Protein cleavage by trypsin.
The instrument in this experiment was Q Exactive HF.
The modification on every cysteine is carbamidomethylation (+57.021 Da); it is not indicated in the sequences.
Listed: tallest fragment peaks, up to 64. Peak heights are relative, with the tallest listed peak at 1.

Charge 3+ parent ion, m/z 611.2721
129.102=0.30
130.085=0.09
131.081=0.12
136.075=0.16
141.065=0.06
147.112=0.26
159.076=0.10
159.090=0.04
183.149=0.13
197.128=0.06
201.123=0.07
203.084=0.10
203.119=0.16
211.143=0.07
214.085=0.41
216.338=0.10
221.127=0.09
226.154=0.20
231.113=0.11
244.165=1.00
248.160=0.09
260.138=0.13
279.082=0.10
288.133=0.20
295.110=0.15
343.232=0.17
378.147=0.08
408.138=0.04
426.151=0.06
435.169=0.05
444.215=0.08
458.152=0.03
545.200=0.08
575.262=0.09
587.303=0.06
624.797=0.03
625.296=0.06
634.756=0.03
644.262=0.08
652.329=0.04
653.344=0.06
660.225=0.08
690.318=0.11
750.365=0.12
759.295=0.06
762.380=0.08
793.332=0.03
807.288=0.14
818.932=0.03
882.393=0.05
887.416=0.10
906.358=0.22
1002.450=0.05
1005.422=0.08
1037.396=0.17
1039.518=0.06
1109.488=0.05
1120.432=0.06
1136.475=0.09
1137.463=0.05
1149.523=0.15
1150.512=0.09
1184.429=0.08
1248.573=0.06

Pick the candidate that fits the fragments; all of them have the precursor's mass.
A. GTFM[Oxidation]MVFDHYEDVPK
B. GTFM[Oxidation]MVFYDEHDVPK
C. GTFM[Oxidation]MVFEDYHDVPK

Choice A (GTFM[Oxidation]MVFDHYEDVPK). The b and y ions that match come to 13 for A, 10 for B and 10 for C.

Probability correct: 0.95
Fragment matches:
ion	m/z
y1-H2O	129.102
y1-NH3	130.085
a2	131.081
imm Y	136.075
b2-H2O	141.065
y1	147.112
b2	159.076
internal VP	197.128
y2-H2O	226.154
y2	244.165
internal M[Oxidation]M	279.082
b3-H2O	288.133
internal FM[Oxidation]	295.110
y3	343.232
internal M[Oxidation]MV	378.147
internal YED	408.138
internal FM[Oxidation]M	426.151
b4-H2O	435.169
y7++	444.215
internal DHYE	545.200
y9++	575.262
y5	587.303
y10++	624.797
y11++	690.318
y6	750.365
y7	887.416
y8	1002.450
y9	1149.523